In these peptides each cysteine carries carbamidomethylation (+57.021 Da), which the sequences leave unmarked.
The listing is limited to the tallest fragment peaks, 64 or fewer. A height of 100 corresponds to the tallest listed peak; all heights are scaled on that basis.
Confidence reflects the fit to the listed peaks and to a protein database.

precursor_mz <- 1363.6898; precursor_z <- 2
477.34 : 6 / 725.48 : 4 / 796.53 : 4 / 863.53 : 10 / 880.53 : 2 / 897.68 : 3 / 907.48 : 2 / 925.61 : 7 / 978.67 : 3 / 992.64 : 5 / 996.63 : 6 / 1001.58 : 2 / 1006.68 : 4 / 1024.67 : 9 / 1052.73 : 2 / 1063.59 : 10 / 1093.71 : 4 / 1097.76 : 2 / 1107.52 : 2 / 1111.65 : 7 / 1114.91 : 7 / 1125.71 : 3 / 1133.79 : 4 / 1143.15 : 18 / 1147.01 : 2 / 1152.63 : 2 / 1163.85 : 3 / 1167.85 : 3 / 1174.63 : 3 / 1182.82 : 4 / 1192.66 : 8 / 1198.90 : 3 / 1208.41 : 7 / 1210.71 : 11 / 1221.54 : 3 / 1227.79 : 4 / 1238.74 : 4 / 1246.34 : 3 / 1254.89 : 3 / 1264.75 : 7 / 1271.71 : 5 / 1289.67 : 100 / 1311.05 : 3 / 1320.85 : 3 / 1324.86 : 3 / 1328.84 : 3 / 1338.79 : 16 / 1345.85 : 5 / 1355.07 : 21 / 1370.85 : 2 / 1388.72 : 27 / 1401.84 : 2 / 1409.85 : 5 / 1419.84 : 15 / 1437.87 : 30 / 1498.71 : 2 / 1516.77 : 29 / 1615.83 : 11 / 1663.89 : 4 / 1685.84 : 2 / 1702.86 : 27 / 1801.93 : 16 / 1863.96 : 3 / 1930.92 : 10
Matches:
#1 AKLEGPEAEVSVKVPEAEGSIEGGGMR (possible, 50%)
#2 AKIEGPEAEVSVKVPEAEGSIEGGGMR (possible, 50%)
Observed mass: 2725.365 Da
Interpreted peaks, taking the likeliest candidate: y5+ (477.34); y9+ (863.53); y11+ (1063.59); y13+ (1289.67); y14+ (1388.72); y15+ (1516.77); y16+ (1615.83); y17+ (1702.86); y18+ (1801.93); y19+ (1930.92); y20++ (1001.58); y23++ (1143.15); b7+ (725.48); b8+ (796.53); b9+ (925.61); b10+ (1024.67); b11+ (1111.65); b12+ (1210.71); b13+ (1338.79); b14+ (1437.87); b16+ (1663.89); b18+ (1863.96); y12-H2O+ (1174.63); y13-H2O+ (1271.71); y14-H2O+ (1370.85); y15-H2O+ (1498.71); y17-NH3+ (1685.84); b9-H2O+ (907.48); b10-H2O+ (1006.68); b11-H2O+ (1093.71); b13-H2O+ (1320.85); b14-H2O+ (1419.84); a9+ (897.68); a10+ (996.63); a14+ (1409.85); b12-H2O+ or y12+ (1192.66); p-H2O++ (1355.07)

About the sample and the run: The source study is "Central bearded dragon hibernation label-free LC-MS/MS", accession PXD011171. Species: Pogona vitticeps. Tissue homogenized in RIPA buffer with protease inhibitors, trypsin digestion, nanoLC C18 60 min gradient, Orbitrap Fusion Lumos positive DDA, HCD with ion-trap MS2, label-free quantification, Mascot search. For digestion, trypsin was used. Instrument for these spectra: Orbitrap Fusion Lumos. Low-resolution MS/MS; allow 0.5 m/z on fragment masses.